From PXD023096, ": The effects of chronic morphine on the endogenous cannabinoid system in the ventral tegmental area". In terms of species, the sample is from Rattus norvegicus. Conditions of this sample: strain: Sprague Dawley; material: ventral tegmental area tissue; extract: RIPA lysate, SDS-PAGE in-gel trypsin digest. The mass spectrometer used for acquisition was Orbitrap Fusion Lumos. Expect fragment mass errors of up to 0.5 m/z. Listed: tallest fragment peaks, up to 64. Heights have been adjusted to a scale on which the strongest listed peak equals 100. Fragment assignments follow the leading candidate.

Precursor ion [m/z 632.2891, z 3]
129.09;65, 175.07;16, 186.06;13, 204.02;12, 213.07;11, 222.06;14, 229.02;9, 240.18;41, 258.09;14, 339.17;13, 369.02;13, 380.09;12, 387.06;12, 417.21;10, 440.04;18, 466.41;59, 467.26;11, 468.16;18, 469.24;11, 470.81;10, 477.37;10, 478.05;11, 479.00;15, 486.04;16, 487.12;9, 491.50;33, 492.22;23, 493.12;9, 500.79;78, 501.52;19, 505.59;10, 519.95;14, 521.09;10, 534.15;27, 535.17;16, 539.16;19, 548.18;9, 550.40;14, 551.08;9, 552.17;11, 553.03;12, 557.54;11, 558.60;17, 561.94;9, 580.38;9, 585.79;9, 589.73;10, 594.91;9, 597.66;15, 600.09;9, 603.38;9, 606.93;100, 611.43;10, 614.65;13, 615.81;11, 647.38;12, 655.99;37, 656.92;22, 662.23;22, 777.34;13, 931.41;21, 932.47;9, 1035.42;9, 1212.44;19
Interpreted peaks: y_1 175.07, y_5 534.15, y_6 662.23, y_7 777.34, y_9 931.41, y_9++ 466.41, y_12++ 655.99, b_2 258.09, b_3 387.06, y_10-H3PO4++ 500.79, y_12-H3PO4 1212.44, b_4-H2O 468.16, y_12-H3PO4++ or y_11++ 606.93, y_9 isotope 932.47
Peptide: EKEVVPDS(ph)PGDKGSTNR
Confidence in the match: very strong
Alternative assignments: none
Precursor error: -0.8 ppm
From protein: Microtubule-associated protein 1A (Map1a, P34926)
Residues: 591-607
Measured neutral mass: 1893.845 Da
Stretches of unproven order: E1-K2, P6-S8, P9-G10, G13-N16